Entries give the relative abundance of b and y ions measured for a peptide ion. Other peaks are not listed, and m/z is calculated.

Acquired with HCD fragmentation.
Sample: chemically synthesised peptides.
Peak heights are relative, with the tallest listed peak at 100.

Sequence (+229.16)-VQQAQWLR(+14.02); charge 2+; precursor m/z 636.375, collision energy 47
189.1346 | 100 [y1]; 302.2187 | 5 [y2]; 329.2386 | 55 [b1]; 457.2972 | 54 [b2]; 488.2980 | 4 [y3]; 585.3558 | 65 [b3];
616.3566 | 2 [y4]; 656.3929 | 45 [b4]; 687.3937 | 5 [y5]; 784.4515 | 29 [b5]; 815.4523 | 3 [y6]; 943.5108 | 6 [y7]

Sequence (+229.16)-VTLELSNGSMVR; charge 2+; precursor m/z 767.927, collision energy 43
175.1190 | 100 [y1]; 274.1874 | 10 [y2]; 329.2386 | 79 [b1]; 405.2278 | 9 [y3]; 430.2863 | 58 [b2]; 492.2599 | 4 [y4];
543.3704 | 36 [b3]; 549.2814 | 14 [y5]; 663.3243 | 12 [y6]; 672.4130 | 97 [b4]; 750.3563 | 21 [y7]; 785.4970 | 38 [b5];
863.4404 | 40 [y8]; 872.5291 | 19 [b6]; 986.5720 | 5 [b7]; 992.4830 | 18 [y9]; 1043.5934 | 8 [b8]; 1105.5670 | 18 [y10];
1130.6255 | 9 [b9]; 1206.6147 | 42 [y11]; 1261.6660 | 5 [b10]

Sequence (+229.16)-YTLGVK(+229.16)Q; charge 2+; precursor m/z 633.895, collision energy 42
393.2336 | 78 [b1]; 494.2812 | 85 [b2]; 504.3343 | 77 [y2]; 560.8602 | 22 [b6++]; 603.4027 | 10 [y3]; 607.3653 | 39 [b3];
660.4242 | 70 [y4]; 664.3867 | 100 [b4]; 763.4551 | 41 [b5]; 773.5082 | 27 [y5]; 874.5559 | 45 [y6]

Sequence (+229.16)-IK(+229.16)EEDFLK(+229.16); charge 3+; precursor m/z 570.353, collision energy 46
343.2543 | 30 [b1]; 350.7597 | 9 [b2++]; 376.2757 | 67 [y1]; 415.2810 | 13 [b3++]; 479.8023 | 13 [b4++]; 489.3598 | 27 [y2];
537.3158 | 100 [b5++]; 610.8500 | 12 [b6++]; 636.4282 | 47 [y3]; 683.9028 | 6 [y7++]; 700.5121 | 3 [b2]; 751.4551 | 14 [y4];
829.5547 | 2 [b3]; 880.4977 | 10 [y5]; 958.5974 | 4 [b4]; 1009.5403 | 9 [y6]; 1073.6243 | 23 [b5]; 1220.6927 | 3 [b6]

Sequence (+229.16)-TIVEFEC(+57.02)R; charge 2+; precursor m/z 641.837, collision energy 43
175.1190 | 57 [y1]; 331.2179 | 71 [b1]; 335.1496 | 100 [y2]; 444.3019 | 58 [b2]; 464.1922 | 5 [y3]; 543.3704 | 44 [b3];
611.2606 | 24 [y4]; 672.4130 | 64 [b4]; 740.3032 | 6 [y5]; 819.4814 | 12 [b5]; 839.3716 | 10 [y6]; 948.5240 | 7 [b6];
952.4557 | 7 [y7]

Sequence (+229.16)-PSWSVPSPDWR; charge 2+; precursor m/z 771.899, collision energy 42
175.1190 | 22 [y1]; 361.1983 | 100 [y2]; 414.2550 | 12 [b2]; 573.2780 | 2 [y4]; 600.3343 | 10 [b3]; 687.3663 | 27 [b4];
757.3628 | 6 [y6]; 786.4348 | 10 [b5]; 856.4312 | 2 [y7]; 943.4632 | 2 [y8]; 1182.5992 | 2 [b9]

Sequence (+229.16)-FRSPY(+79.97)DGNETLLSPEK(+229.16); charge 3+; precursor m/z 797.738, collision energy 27
267.1735 | 1 [b2++]; 301.6892 | 22 [y3++]; 310.6895 | 1 [b3++]; 345.2052 | 13 [y4++]; 376.2757 | 12 [y1]; 377.2386 | 1 [b1];
458.2893 | 1 [y6++]; 480.7307 | 2 [b5++]; 505.3183 | 6 [y2]; 533.3397 | 3 [b2]; 538.2442 | 39 [b6++]; 566.7549 | 1 [b7++];
602.3711 | 100 [y3]; 620.3718 | 4 [b3]; 623.7764 | 5 [b8++]; 688.2977 | 21 [b9++]; 689.4031 | 78 [y4]; 738.8215 | 26 [b10++];
795.3636 | 55 [b11++]; 802.4872 | 39 [y5]; 837.8949 | 7 [y12++]; 851.9056 | 66 [b12++]; 886.4213 | 52 [y13++]; 895.4216 | 27 [b13++];
915.5712 | 8 [y6]; 929.9373 | 1 [y14++]; 1008.4693 | 2 [b15++]; 1016.6190 | 5 [y7]; 1075.4811 | 3 [b6]; 1316.7260 | 4 [y10];
1375.5881 | 2 [b9]; 1702.8040 | 1 [b12]

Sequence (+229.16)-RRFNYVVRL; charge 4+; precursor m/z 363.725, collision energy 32
132.1019 | 3 [y1]; 181.4623 | 9 [b2+++]; 230.4851 | 3 [b3+++]; 268.4995 | 23 [b4+++]; 271.6898 | 4 [b2++]; 288.2030 | 13 [y2];
322.8539 | 12 [b5+++]; 345.2241 | 10 [b3++]; 355.8767 | 14 [b6+++]; 356.2101 | 3 [y8+++]; 386.2713 | 1 [b1]; 387.2714 | 100 [y3];
388.8995 | 7 [b7+++]; 402.2455 | 16 [b4++]; 440.9332 | 2 [b8+++]; 483.7772 | 12 [b5++]; 486.3398 | 30 [y4]; 533.3114 | 11 [b6++];
533.8115 | 6 [y8++]; 582.8456 | 4 [b7++]; 649.4032 | 6 [y5]; 763.4461 | 2 [y6]; 910.5145 | 2 [y7]

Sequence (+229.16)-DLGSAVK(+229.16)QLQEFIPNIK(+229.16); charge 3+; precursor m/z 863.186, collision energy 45
345.1971 | 71 [b1]; 376.2757 | 81 [y1]; 458.2812 | 21 [b2]; 489.3598 | 26 [y2]; 515.3027 | 16 [b3]; 545.3289 | 5 [y7++];
565.3527 | 30 [b7++]; 602.3347 | 30 [b4]; 603.4027 | 10 [y3]; 629.3820 | 45 [b8++]; 673.3718 | 37 [b5]; 685.9240 | 16 [b9++];
700.4555 | 100 [y4]; 749.9533 | 28 [b10++]; 772.4402 | 23 [b6]; 813.5396 | 6 [y5]; 814.4746 | 34 [b11++]; 888.0088 | 9 [b12++];
944.5508 | 3 [b13++]; 1129.6981 | 5 [b7]; 1257.7567 | 5 [b8]

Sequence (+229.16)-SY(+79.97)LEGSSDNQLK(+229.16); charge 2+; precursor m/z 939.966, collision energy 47
317.2022 | 100 [b1]; 376.2757 | 74 [y1]; 489.3598 | 27 [y2]; 560.2319 | 46 [b2]; 617.4184 | 7 [y3]; 673.3160 | 23 [b3];
731.4613 | 9 [y4]; 802.3586 | 23 [b4]; 859.3800 | 11 [b5]; 1020.5523 | 2 [y7]; 1077.5737 | 3 [y8]; 1148.4711 | 6 [b8];
1262.5139 | 3 [b9]

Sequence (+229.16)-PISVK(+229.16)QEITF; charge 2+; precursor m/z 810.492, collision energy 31
166.0863 | 3 [y1]; 267.1339 | 6 [y2]; 440.3070 | 16 [b2]; 492.3363 | 8 [b5++]; 527.3391 | 13 [b3]; 556.3656 | 13 [b6++];
620.8869 | 100 [b7++]; 626.4075 | 12 [b4]; 677.4290 | 87 [b8++]; 727.9528 | 64 [b9++]; 983.6653 | 5 [b5]; 994.5771 | 18 [y6];
1093.6455 | 5 [y7]; 1180.6775 | 19 [y8]; 1240.7666 | 3 [b7]; 1293.7616 | 5 [y9]